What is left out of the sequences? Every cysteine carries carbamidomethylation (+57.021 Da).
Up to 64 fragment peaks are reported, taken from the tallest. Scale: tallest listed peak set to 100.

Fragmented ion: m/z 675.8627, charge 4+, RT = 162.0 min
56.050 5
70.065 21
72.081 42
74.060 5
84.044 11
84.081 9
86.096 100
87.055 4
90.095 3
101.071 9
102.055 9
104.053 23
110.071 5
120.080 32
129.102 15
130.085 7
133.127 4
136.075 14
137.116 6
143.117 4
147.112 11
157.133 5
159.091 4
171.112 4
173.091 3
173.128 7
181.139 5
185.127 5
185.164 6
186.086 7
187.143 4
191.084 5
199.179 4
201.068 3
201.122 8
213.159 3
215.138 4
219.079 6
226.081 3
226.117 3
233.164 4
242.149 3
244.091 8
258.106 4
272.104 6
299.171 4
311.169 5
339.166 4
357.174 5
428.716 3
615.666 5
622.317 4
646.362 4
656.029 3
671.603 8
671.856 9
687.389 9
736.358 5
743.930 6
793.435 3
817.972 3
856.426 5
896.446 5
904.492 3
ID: LIRGWDDLFNKVKEHINSVSAMK 90%
Modified residues: none
Formula: C121H194N34O34S
Calculated mass: 2699.4217 Da
Explained intensity: 59%
Bond coverage: 6 of 22
Protein match: Cytoplasmic dynein 1 heavy chain 1 (DYNC1H1, Q14204)
Residues: 1486-1508
Measured neutral mass: 2699.422 Da
Peak identities:
| m/z | ion |
|---|---|
| 147.112 | y1 |
| 74.060 | y1^2 |
| 622.317 | y6 |
| 736.358 | y7 |
| 671.856 | y12^2 |
| 615.666 | y16^3 |
| 856.426 | b7 |
| 428.716 | b7^2 |
| 793.435 | b13^2 |
| 129.102 | y1-H2O |
| 130.085 | y1-NH3 |
| 199.179 | a2 |
| 671.603 | precursor-NH3^4 |
| 72.081 | Imm-V |
| 84.044 | Imm-E-H2O |
| 84.081 | Imm-K-NH3 |
| 86.096 | Imm-L/I |
| 87.055 | Imm-N |
| 102.055 | Imm-E |
| 104.053 | Imm-M |
| 110.071 | Imm-H |
| 120.080 | Imm-F |
| 159.091 | Imm-W |

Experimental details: The material is from Homo sapiens. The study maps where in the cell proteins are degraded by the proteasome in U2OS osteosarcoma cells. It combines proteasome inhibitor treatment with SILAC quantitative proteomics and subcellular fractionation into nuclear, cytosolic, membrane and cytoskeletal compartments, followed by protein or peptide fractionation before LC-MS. Sample conditions: strain: U2OS; material: cells; method: SILAC labelling, Q Exactive. The protease here was trypsin. Spectra were acquired by HCD fragmentation.